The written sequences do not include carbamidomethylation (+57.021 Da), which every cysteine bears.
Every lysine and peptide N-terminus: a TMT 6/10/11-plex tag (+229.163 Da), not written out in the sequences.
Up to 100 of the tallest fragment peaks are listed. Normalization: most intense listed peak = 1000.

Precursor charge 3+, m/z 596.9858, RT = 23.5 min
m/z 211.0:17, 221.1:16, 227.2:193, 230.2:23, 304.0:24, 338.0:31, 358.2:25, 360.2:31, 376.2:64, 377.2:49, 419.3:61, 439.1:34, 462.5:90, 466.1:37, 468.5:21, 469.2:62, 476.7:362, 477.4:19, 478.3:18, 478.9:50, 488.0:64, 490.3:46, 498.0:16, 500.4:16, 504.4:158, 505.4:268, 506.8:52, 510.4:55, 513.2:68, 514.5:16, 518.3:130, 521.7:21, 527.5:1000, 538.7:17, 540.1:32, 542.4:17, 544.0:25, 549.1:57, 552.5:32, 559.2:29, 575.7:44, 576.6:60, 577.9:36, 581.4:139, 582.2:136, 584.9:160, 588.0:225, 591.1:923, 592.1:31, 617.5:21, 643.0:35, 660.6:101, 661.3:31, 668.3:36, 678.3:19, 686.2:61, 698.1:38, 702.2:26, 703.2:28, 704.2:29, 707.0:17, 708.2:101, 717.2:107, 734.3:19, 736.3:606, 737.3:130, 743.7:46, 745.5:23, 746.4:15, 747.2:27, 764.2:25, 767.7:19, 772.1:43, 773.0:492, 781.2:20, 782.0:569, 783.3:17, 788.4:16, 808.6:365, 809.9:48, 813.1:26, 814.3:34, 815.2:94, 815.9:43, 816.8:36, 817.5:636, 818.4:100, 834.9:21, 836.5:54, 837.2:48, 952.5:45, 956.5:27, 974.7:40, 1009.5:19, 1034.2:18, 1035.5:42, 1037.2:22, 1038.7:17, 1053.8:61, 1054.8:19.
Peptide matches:
  QISQEHTPVALEAH 99%
Modifications: only the fixed ones | Monoisotopic mass: 1787.9369 Da | Precursor error: -0.7 ppm | Explained intensity: 62% | Source protein: Serine/threonine-protein phosphatase 2A 65 kDa regulatory subunit A beta isoform (Ppp2r1b, Q7TNP2) | Residues: 126-139 | Observed mass: 1787.936 Da | Residues whose order the peaks leave open: I2-Q4, P8-A10
Fragment annotation:
  527.5 b7^2
  591.1 precursor-H2O^3
  817.5 b13^2
  736.3 y7
  782.0 b12^2
  773.0 b12-H2O^2
  808.6 b13-H2O^2
  476.7 b6^2
  227.2 y2
  737.3 y7 isotope
  518.3 b7-H2O^2
  717.2 b11^2
  708.2 b11-H2O^2 or y13-NH3^2
  815.2 b5
  469.2 y4
  686.2 b4
  419.3 y8^2
  952.5 b6
  358.2 b1

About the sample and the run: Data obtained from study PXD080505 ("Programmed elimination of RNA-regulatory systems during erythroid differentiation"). Species in the dataset: Homo sapiens and Mus musculus. The sample: material: sorted blood reticulocytes; method: TMT multiplexed, SPS-MS3 with FAIMS; fraction: BPRP fraction 08. The protease used was trypsin. Ions fragmented via CID. Fragment masses are of low resolution, good to about 0.5 m/z.